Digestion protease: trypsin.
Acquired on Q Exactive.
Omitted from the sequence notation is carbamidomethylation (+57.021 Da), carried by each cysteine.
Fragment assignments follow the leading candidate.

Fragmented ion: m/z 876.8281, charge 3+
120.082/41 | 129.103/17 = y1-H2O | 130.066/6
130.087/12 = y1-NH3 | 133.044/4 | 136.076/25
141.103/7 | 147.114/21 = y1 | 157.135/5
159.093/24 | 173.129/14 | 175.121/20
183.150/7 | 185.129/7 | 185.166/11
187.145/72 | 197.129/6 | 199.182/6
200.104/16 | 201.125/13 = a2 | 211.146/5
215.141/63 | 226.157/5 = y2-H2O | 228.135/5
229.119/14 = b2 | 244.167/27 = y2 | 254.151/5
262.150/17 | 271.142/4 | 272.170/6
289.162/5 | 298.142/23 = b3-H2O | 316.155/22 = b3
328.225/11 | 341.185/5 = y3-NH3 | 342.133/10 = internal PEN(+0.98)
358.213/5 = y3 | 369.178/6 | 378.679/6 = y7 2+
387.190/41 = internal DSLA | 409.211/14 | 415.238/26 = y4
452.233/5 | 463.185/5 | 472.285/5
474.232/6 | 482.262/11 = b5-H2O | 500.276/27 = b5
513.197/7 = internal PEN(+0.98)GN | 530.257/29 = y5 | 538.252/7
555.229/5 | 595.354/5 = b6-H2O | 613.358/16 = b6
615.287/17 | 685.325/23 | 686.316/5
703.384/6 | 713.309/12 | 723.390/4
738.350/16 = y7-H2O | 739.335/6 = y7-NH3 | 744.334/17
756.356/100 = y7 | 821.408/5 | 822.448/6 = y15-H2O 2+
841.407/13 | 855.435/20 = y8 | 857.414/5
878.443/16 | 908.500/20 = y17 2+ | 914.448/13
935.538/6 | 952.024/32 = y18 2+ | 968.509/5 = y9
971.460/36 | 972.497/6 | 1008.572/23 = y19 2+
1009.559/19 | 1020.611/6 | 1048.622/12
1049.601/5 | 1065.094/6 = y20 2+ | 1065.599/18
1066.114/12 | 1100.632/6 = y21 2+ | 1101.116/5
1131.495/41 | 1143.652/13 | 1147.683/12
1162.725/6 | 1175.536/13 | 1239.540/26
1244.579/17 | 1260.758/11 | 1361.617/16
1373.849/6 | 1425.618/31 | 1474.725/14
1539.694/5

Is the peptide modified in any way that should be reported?
Yes. Modification list: deamidation on N21.

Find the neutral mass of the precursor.
Result 2627.462 Da; calc: (m/z − 1.00728) × 3.

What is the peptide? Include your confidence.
{"IDSLAIISPGRPDIVLLVPEN(+0.98)GNPK": "98%"}

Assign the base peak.
The ion observed at m/z 756.356 is y7. It represents the last 7 residues (PENGNPK), charge 1+.